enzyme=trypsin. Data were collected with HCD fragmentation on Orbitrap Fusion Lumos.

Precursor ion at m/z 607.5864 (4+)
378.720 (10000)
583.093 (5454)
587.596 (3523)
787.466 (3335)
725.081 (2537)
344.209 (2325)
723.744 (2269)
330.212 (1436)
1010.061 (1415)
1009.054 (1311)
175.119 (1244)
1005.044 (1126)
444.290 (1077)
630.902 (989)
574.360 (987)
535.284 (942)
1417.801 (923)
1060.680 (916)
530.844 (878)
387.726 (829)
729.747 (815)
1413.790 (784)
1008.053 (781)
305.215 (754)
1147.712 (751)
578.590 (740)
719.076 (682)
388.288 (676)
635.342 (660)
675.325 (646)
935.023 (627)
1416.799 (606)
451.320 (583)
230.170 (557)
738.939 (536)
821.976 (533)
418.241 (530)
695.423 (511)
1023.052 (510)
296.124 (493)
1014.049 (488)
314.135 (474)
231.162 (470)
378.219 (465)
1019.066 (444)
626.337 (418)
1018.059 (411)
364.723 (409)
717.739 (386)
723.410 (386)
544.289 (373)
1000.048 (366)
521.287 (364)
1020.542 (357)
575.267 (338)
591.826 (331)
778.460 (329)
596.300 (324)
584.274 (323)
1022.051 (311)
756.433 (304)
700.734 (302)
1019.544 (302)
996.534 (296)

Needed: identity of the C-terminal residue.
Arginine, R.

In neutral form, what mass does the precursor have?
Taking the proton mass 1.00728 off the m/z and then multiplying by 4 gives 2426.316 Da.

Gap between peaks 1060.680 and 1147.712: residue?
The step is 87.032; serine (S) has residue mass 87.032 and matches it.

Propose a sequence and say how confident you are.
[+304.2071]-RPES[+79.9663]PSEISPIK[+304.2071]GSVR (very strong)

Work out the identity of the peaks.
175.119 -> y1, 231.162 -> b1^2, 296.124 -> internal PSE-18, 305.215 -> whole tag, 314.135 -> internal PSE, 344.209 -> b3^2, 378.720 -> b4-98^2, 418.241 -> y4, 530.844 -> y7^2, 535.284 -> b7-98^2, 574.360 -> y8^2, 575.267 -> b7-18^2, 583.093 -> precursor-98^4, 584.274 -> b7^2, 591.826 -> b8-98^2, 630.902 -> y9^2, 635.342 -> b9-98^2, 675.325 -> b9-18^2, 695.423 -> y10^2, 738.939 -> y11^2, 756.433 -> b4-98, 778.460 -> y12-18^2, 787.466 -> y12^2, 821.976 -> y13-98^2, 935.023 -> y15-98^2, 1060.680 -> y7, 1147.712 -> y8